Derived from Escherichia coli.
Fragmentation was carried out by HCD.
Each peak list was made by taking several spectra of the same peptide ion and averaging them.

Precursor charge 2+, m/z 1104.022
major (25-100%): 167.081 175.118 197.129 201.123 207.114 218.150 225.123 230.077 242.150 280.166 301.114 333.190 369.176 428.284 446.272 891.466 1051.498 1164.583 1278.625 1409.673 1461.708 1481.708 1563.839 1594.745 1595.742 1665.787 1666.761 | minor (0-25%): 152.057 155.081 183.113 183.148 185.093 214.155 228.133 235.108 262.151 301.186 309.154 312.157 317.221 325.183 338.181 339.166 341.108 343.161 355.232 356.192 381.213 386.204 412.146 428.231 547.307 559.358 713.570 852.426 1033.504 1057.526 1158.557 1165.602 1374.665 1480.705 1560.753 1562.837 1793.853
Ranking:
* INN(deam)AGAANAMNLC(cam)C(cam)TALLASR 85%
* IN(deam)NAGAANAMNLC(cam)C(cam)TALLASR 15%
Too few site-determining ions to place the modification firmly.
Mods: deamidation on N3, carbamidomethylation on C13 and carbamidomethylation on C14; Protein match: Glycerol-3-phosphate acyltransferase (plsB, P0A7A7); Location: 516-536; Organism: Escherichia coli
Fragment assignments for the leading candidate:
| m/z | ion |
|---|---|
| 175.118 | y1 |
| 228.133 | b2 |
| 262.151 | y2 |
| 301.114 | internal NN(deam)A |
| 333.190 | y3 |
| 343.161 | b3 |
| 446.272 | y4 |
| 559.358 | y5 |
| 891.466 | y8 |
| 1033.504 | y9-H2O |
| 1051.498 | y9 |
| 1164.583 | y10 |
| 1165.602 | y10 M+1 |
| 1278.625 | y11 |
| 1409.673 | y12 |
| 1480.705 | y13 |
| 1481.708 | y13 M+1 |
| 1594.745 | y14 |
| 1595.742 | y14 M+1 |
| 1665.787 | y15 |
| 1793.853 | y17 |